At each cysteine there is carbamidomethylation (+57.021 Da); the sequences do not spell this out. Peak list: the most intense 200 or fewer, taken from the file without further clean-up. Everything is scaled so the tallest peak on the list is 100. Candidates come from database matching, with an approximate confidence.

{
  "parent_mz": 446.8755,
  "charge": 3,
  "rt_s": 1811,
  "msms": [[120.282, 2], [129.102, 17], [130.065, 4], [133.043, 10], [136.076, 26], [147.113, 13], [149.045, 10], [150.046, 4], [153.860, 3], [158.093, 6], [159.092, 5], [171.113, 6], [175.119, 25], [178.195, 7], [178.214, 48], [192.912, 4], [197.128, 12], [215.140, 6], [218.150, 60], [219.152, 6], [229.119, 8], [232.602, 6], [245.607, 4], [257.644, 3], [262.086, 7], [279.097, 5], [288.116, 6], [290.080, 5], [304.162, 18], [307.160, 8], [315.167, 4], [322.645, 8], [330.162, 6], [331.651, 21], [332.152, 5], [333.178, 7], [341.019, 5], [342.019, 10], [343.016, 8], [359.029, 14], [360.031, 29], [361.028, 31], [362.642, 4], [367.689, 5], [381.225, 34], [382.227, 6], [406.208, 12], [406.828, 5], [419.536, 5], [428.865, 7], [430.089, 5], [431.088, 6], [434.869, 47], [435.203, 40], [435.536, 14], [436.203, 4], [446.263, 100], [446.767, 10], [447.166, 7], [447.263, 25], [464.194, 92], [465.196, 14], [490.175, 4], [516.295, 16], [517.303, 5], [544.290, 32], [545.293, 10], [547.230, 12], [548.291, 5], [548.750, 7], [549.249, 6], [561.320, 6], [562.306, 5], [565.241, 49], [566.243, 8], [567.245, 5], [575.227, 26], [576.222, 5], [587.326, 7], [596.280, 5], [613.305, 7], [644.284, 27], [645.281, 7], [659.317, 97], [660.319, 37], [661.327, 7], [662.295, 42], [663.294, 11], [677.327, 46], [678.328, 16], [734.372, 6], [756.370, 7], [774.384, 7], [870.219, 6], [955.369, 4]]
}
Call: ELRYDPTCER 99%
Modified residues: only the fixed ones
Formula: C55H87N17O20S
Calculated monoisotopic mass: 1337.6034 Da
Mass error: +0.9 ppm
Share of listed intensity explained: 53%
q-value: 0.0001
Precursor neutral mass: 1337.605 Da
Explained peaks:
* 133.04 = immonium C(cam)
* 136.08 = immonium Y
* 158.09 = y1-NH3
* 175.12 = y1
* 215.14 = a2
* 232.60 = y3²⁺
* 262.09 = TC internal
* 279.10 = YD internal
* 290.08 = CE internal
* 304.16 = y2
* 322.65 = y5-H2O²⁺
* 330.16 = b5-H2O²⁺
* 331.65 = y5²⁺
* 332.15 = y5²⁺ iso1
* 381.23 = b3-H2O
* 382.23 = b3-H2O iso1
* 435.20 = RYD internal
* 436.20 = RYD internal iso1
* 464.19 = y3
* 465.20 = y3 iso1
* 544.29 = b4-H2O
* 545.29 = b4-H2O iso1
* 547.23 = y4-H2O
* 548.75 = y8²⁺
* 549.25 = y8²⁺ iso1
* 562.31 = b4
* 565.24 = y4
* 566.24 = y4 iso1
* 567.25 = y4 iso2
* 596.28 = y9-H2O²⁺
* 644.28 = y5-H2O
* 659.32 = b5-H2O
* 660.32 = b5-H2O iso1
* 661.33 = b5-H2O iso2
* 662.30 = y5
* 663.29 = y5 iso1
* 677.33 = b5
* 678.33 = b5 iso1
* 756.37 = b6-H2O
* 774.38 = b6

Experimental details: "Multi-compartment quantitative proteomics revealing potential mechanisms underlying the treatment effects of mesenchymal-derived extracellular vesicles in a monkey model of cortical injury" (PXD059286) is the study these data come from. The sample was obtained from Macaca mulatta. Sample conditions: material: depleted plasma; health: cortical injury of primary motor cortex; time: 14 days after injury (before second infusion). Peptides were produced with trypsin as the protease. Acquisition details: instrument Orbitrap Fusion Lumos, fragmentation HCD.